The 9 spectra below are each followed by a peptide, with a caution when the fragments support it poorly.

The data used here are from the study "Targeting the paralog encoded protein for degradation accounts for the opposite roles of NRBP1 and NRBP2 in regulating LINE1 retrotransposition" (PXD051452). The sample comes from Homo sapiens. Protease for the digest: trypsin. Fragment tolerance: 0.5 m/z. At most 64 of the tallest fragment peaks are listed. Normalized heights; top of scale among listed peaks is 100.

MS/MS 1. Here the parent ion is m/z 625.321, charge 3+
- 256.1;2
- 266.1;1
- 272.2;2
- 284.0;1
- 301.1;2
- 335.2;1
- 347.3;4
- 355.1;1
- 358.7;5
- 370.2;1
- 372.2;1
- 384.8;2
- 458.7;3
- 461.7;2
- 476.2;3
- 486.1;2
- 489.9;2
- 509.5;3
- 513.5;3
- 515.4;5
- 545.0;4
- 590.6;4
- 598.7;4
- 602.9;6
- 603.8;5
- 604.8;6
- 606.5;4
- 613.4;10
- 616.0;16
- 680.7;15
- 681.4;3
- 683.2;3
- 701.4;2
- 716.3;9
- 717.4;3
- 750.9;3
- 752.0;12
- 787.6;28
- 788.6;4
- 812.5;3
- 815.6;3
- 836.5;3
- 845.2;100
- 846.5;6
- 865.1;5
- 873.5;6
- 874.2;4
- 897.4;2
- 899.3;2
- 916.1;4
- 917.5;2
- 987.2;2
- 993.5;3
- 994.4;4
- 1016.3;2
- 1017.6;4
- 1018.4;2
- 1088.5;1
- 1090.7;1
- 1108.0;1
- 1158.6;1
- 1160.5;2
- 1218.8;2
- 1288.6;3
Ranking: {"GKDAE[Methyl]AAEATAEGALKAEK": "more likely than not, 80%", "GKDAEAAE[Methyl]ATAEGALKAEK": "less likely, 5%"}
From protein: Nuclear receptor corepressor 2 (NCOR2, Q9Y618)
Annotated peaks under the best match: y17++ 845.2, y16++ 787.6, y14++ 680.7, y15++ 752.0, y7+ 716.3, y7++ 358.7, y3+ 347.3, y10+ 1017.6, y11++ 545.0, y7+ M+1 717.4, y10++ 509.5, y9++ 458.7, y13+ 1288.6, b3+ 301.1, b12+ 1158.6

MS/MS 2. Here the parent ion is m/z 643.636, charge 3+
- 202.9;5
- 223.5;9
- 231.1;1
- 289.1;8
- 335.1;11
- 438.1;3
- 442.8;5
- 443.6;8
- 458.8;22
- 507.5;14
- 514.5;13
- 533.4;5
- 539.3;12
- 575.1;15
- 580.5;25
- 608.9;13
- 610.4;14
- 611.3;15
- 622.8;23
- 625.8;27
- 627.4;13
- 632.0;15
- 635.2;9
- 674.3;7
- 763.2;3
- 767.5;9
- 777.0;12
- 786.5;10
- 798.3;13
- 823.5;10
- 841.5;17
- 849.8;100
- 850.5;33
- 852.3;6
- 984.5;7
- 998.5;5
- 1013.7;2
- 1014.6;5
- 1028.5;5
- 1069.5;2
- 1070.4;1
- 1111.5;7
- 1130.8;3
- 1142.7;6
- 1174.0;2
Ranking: {"TEE[Methyl]ERPQETTNQHSTK": "less likely, 15%", "TEEE[Methyl]RPQETTNQHSTK": "less likely, 15%"}
Annotated peaks under the best match: y14++ 849.8, y8++ 458.8, b14++ 841.5, b8++ 507.5, b13++ or y7-NH3+ 798.3, y3+ 335.1, b7++ 442.8, y9-NH3+ 1028.5, b2+ 231.1

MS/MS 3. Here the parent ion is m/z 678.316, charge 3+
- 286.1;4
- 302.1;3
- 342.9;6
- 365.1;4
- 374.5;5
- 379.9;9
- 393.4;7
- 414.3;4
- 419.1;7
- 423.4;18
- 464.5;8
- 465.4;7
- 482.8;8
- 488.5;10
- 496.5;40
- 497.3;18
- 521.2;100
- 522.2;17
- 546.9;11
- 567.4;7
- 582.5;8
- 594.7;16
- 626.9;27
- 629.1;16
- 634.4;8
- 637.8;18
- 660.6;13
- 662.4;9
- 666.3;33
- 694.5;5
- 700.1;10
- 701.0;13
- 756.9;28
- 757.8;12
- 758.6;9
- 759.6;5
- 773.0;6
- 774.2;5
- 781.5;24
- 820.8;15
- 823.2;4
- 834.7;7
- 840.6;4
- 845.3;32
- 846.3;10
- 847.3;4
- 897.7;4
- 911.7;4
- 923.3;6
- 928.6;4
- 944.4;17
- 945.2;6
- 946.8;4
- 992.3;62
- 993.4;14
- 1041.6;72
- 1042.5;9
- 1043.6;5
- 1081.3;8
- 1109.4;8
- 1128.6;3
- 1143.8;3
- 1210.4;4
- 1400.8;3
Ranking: {"HNIM[Dioxidation]DFAMPYFIQVM[Oxidation]K": "more likely than not, 70%", "HNIMDFAM[Dioxidation]PYFIQVM[Oxidation]K": "less likely, 15%"}
From protein: Clathrin heavy chain 1 (CLTC, Q00610)
Annotated peaks under the best match: y4+ 521.2, y8+ 1041.6, b8+ 992.3, b8++ 496.5, b12++ 756.9, b10++ 626.9, y6+ 781.5, y4+ M+1 522.2, y7+ or b15++ 944.4, b13++ 820.8, b8+ M+1 993.4, b11++ 700.1, y8+ M+1 1042.5, y5+ 634.4, y3+ 393.4, b3+ 365.1

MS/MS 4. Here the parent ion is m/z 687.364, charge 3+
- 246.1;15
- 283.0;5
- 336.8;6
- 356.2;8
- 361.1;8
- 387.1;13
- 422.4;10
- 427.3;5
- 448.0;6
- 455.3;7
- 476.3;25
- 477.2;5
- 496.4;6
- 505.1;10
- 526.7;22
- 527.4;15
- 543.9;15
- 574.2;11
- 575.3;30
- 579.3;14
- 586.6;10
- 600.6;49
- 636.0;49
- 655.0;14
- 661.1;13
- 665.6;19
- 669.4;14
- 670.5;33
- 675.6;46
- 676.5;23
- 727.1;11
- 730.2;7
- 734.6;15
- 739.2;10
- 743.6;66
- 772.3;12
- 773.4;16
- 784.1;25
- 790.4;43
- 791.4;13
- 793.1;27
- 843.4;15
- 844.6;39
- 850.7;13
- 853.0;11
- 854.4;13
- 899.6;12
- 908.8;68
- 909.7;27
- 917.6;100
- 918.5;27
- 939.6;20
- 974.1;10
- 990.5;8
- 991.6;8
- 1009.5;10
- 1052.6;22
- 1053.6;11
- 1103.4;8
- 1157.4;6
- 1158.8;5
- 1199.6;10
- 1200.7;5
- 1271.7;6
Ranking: {"IIEDLRAQIFANTVDN[Deamidated]AR": "almost certain, 98%"}
Modified residues: deamidation on N16
Intensity explained: 57%
From protein: Keratin, type I cytoskeletal 18 (KRT18, P05783)
Annotated peaks: y16++ 917.6, b13++ 743.6, b11++ 636.0, b10++ 600.6, y7+ 790.4, y5+ 575.3, b14++ 793.1, b14-H2O++ 784.1, y4+ 476.3, b9++ 526.7, b9+ 1052.6, b8+ 939.6, y7-NH3+ 773.4, y2+ 246.1, b13-H2O++ 734.6, y8-H2O+ 843.4, b15++ 850.7, y12++ 661.1, y7+ M+1 791.4, y7-H2O+ 772.3, b9+ M+1 1053.6, y15++ 853.0, y17++ 974.1, y13++ 739.2, y9++ 505.1, b10+ 1199.6, y3+ 361.1, y9-H2O+ 990.5, b3+ 356.2, y4+ M+1 477.2, b10+ M+1 1200.7

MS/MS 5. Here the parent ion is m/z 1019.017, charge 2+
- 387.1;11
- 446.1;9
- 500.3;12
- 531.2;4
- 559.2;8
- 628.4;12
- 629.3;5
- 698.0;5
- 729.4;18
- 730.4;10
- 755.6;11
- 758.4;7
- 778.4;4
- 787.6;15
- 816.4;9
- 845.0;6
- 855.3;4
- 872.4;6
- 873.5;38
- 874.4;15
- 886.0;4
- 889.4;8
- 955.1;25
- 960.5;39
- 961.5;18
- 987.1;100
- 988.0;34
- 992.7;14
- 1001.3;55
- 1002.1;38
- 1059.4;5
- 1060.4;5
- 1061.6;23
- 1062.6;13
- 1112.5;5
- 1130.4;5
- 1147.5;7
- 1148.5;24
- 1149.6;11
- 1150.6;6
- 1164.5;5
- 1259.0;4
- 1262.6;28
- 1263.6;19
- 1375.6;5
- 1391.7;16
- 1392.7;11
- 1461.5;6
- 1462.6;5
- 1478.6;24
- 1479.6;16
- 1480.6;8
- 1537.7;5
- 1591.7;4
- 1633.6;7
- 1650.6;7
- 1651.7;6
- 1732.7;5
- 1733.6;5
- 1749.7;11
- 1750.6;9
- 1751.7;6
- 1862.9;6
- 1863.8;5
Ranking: {"IW[Dioxidation]NLSENSTSGSTQLVLR": "highly likely, 85%"}
Modified residues: dioxidation on W2
Intensity explained: 57%
From protein: F-box-like/WD repeat-containing protein TBL1XR1 (TBL1XR1, Q9BZK7)
Annotated peaks: y9+ 960.5, y8+ 873.5, y12+ 1262.6, y11+ 1148.5, y14+ 1478.6, y10+ 1061.6, y12+ M+1 1263.6, y6+ 729.4, y9+ M+1 961.5, y13+ 1391.7, y14+ M+1 1479.6, y8+ M+1 874.4, y10+ M+1 1062.6, y4+ 500.3, y5+ 628.4, y11+ M+1 1149.6, y13+ M+1 1392.7, y3+ 387.1, b16+ 1749.7, y6+ M+1 730.4, b16+ M+1 1750.6, b3+ 446.1, y7+ 816.4, b4+ 559.2, b7+ 889.4, b10-NH3+ 1147.5, b6-NH3+ 758.4, b15-NH3+ 1633.6, b15+ 1650.6, b17+ 1862.9, b15+ M+1 1651.7, b7-NH3+ 872.4, b14+ 1537.7, b16-NH3+ 1732.7, b10+ 1164.5, b9-H2O+ 1059.4, b16-NH3+ M+1 1733.6, b17+ M+1 1863.8, y15+ 1591.7

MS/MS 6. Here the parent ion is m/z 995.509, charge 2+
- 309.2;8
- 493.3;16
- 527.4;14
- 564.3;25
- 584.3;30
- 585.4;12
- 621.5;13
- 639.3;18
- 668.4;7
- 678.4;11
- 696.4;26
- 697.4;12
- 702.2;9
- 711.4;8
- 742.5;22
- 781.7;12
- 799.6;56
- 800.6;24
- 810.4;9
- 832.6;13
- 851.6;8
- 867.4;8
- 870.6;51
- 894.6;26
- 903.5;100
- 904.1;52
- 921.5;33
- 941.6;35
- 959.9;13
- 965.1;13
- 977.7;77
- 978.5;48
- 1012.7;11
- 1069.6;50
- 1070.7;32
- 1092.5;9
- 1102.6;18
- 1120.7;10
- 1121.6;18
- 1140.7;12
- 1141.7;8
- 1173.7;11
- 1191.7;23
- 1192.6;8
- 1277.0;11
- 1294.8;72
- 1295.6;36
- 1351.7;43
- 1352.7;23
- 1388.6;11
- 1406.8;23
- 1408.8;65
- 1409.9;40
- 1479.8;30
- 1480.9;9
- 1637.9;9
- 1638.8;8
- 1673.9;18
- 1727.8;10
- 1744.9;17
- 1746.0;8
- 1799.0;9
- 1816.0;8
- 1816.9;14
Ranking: {"[Delta:H(2)C(2)]-ASPAGTAGGPGAGAAAGGTGPLAAR": "about even, 60%"}
Annotated peaks: y23++ or b12-H2O+ 903.5, y16+ 1294.8, y18+ 1408.8, y9+ 799.6, y10+ 870.6, y13+ 1069.6, y17+ 1351.7, y18+ M+1 1409.9, y16+ M+1 1295.6, y11+ 941.6, b12+ 921.5, y13+ M+1 1070.7, y19+ 1479.8, y6+ 584.3, y23-H2O++ 894.6, b9+ 696.4, b7-H2O+ 564.3, y9+ M+1 800.6, b19+ 1406.8, y17+ M+1 1352.7, b16+ 1191.7, y8+ 742.5, b22+ 1673.9, b15-H2O+ 1102.6, b8+ 639.3, b23+ 1744.9, b6-H2O+ 493.3, y5+ 527.4, b8-H2O+ 621.5, b11-H2O+ 832.6, b9+ M+1 697.4, y6+ M+1 585.4, y14+ 1140.7, y12+ 1012.7, b9-H2O+ 678.4, b16-H2O+ 1173.7, b15+ 1120.7, y19+ M+1 1480.9, y21+ 1637.9, y21-H2O++ 810.4, b23+ M+1 1746.0, b16+ M+1 1192.6, b24+ 1816.0, y14+ M+1 1141.7, y21+ M+1 1638.8

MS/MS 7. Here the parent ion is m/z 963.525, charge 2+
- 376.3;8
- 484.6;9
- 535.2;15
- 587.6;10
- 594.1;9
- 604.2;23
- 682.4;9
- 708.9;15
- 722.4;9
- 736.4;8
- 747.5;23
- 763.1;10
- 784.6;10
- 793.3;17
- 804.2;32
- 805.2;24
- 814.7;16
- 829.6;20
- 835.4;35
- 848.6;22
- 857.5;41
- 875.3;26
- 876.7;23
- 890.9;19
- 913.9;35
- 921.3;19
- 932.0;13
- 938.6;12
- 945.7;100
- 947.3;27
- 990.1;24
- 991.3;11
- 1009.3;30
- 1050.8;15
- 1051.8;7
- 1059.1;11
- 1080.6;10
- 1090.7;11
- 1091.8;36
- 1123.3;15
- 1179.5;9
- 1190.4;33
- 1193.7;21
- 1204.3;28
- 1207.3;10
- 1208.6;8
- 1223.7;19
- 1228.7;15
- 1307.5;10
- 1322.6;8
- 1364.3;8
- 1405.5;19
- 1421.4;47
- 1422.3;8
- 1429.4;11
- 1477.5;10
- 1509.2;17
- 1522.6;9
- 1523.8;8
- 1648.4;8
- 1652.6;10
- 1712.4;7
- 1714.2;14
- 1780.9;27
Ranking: {"VLPLEALVTDAGE[Methyl]VTEAGK": "highly likely, 90%"}
Modified residues: methylation on E13
Intensity explained: 29%
From protein: Stalled ribosome sensor GCN1 (GCN1, Q92616)
Annotated peaks: b14+ 1421.4, y17++ 857.5, y18++ 913.9, b8+ 835.4, y12+ 1190.4, y8+ 804.2, y9+ 875.3, y7+ 747.5, y6+ 604.2, b15+ 1522.6, b12+ 1179.5, b14+ M+1 1422.3, b13+ 1322.6, b15+ M+1 1523.8, b7+ 736.4

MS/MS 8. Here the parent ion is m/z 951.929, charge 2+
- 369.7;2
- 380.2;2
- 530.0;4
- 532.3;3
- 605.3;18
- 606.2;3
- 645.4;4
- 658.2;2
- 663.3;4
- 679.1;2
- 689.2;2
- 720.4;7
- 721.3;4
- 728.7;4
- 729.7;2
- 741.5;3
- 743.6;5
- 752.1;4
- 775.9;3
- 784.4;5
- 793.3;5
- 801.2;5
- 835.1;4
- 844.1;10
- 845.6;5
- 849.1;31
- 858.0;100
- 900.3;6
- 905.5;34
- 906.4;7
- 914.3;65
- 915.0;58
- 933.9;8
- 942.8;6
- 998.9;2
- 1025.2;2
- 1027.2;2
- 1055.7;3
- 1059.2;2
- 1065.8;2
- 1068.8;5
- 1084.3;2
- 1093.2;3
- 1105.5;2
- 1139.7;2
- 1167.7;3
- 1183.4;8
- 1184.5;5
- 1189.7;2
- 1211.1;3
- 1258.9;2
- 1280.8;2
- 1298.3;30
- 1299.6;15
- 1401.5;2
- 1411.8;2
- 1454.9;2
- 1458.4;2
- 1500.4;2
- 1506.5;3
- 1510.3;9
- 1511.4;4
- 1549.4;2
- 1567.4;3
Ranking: {"VLQQGHFE[Methyl]DDDPDGFLG": "more likely than not, 65%", "VLQQGHFED[Methyl]DDPDGFLG": "less likely, 20%"}
From protein: Sterile alpha motif domain-containing protein 1 (SAMD1, Q6SPF0)
Annotated peaks under the best match: b15++ 858.0, b16++ 914.3, b16-H2O++ 905.5, b11+ 1298.3, y6+ 605.3, b13+ 1510.3, b10+ 1183.4, y7+ 720.4, b10+ M+1 1184.5, b7-NH3+ 793.3, b6-H2O+ 645.4, b13+ M+1 1511.4, b6+ 663.3, y7+ M+1 721.3, b14+ 1567.4, y6+ M+1 606.2, y10+ 1093.2

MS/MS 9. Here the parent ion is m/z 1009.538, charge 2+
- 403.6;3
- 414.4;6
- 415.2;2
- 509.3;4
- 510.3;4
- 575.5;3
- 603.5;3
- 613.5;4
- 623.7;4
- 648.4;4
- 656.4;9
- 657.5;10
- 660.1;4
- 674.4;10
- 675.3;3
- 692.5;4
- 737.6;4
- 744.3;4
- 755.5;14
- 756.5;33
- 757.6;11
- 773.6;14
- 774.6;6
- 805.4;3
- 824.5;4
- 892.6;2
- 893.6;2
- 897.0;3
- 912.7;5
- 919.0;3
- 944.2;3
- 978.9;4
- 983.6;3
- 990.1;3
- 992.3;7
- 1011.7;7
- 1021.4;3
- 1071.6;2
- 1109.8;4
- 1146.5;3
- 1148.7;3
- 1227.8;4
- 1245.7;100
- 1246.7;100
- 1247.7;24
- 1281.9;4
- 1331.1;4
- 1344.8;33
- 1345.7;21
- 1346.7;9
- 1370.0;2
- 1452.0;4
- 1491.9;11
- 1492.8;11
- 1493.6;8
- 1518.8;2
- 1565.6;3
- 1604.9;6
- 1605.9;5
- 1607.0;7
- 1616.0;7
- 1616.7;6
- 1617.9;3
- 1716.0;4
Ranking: {"NTVVLFVPQQEAW[Trp->Kynurenin]VVER": "highly likely, 90%"}
Modified residues: oxidation to kynurenine on W13
Intensity explained: 53%
From protein: Stomatin-like protein 2, mitochondrial (STOML2, Q9UJZ1)
Annotated peaks: y10+ 1245.7, b7-NH3+ 756.5, y11+ 1344.8, y11+ M+1 1345.7, b7-H2O+ 755.5, b7+ 773.6, b7-NH3+ M+1 757.6, y12+ 1491.9, y12+ M+1 1492.8, b6+ or y5-H2O+ 674.4, b6-NH3+ 657.5, b6-H2O+ 656.4, b14+ 1616.0, b4+ 414.4, y13+ 1604.9, b7+ M+1 774.6, y13+ M+1 1605.9, y5+ 692.5, b10-NH3+ 1109.8, y9+ 1148.7, y7+ 892.6